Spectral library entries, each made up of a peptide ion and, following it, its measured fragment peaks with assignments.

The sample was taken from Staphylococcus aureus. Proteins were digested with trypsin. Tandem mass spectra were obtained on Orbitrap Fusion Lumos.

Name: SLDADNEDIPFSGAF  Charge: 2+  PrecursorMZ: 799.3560
110.071	140	?
120.080	615	imm. F
136.075	456	?
145.061	131	?
166.086	401	y1
169.132	140	?
173.127	325	a2
175.118	131	?
200.139	232	?
201.122	329	b2
203.889	160	?
215.102	166	?
215.139	158	?
217.134	521	?
228.133	177	?
229.120	244	?
233.131	180	?
237.124	236	y2
245.129	322	?
249.159	303	?
312.700	159	?
316.152	220	b3
381.181	207	y4
431.190	218	?
460.218	243	PFSGA internal
512.217	188	?
625.299	999	y6
836.372	368	?
860.329	378	b8
935.447	318	?
1057.520	539	?
1058.510	594	?
1217.640	336	?
Assignment confidence: very strong

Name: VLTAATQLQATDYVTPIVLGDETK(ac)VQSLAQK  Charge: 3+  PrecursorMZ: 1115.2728
136.075	61	imm. Y
147.112	51	y1
173.128	65	?
183.149	85	?
186.087	92	?
199.108	39	?
201.122	37	?
211.144	82	?
213.159	47	b2
216.096	29	?
244.092	39	?
257.124	69	?
275.171	45	y2
310.212	94	PIV internal
345.140	57	?
345.213	263	?
346.208	33	y3
358.168	44	?
395.358	33	?
416.177	38	QATD internal
427.186	46	?
430.170	32	?
459.297	38	y4
460.240	80	?
527.255	36	?
542.294	31	?
546.324	77	y5
559.311	79	?
584.231	69	?
601.253	63	?
667.380	47	b7-H2O
674.386	109	y6
685.375	44	b7
729.415	123	?
742.314	36	?
770.316	55	?
773.459	60	y7
787.334	70	?
798.478	54	b8
858.453	86	?
869.397	59	?
886.416	54	?
943.560	45	y8
987.500	154	?
1001.464	75	?
1044.604	70	y9
1100.583	176	?
1101.572	50	?
1213.638	90	b12
1231.627	126	?
1328.642	55	?
1340.793	67	?
1341.781	207	?
1345.676	999	y12
1411.809	103	?
1444.733	311	?
1458.753	142	y13
1459.775	103	?
1557.821	94	y14
1558.789	57	b15-H2O
1573.829	123	?
1630.807	425	?
1768.993	84	?
1872.904	99	?
Assignment confidence: strong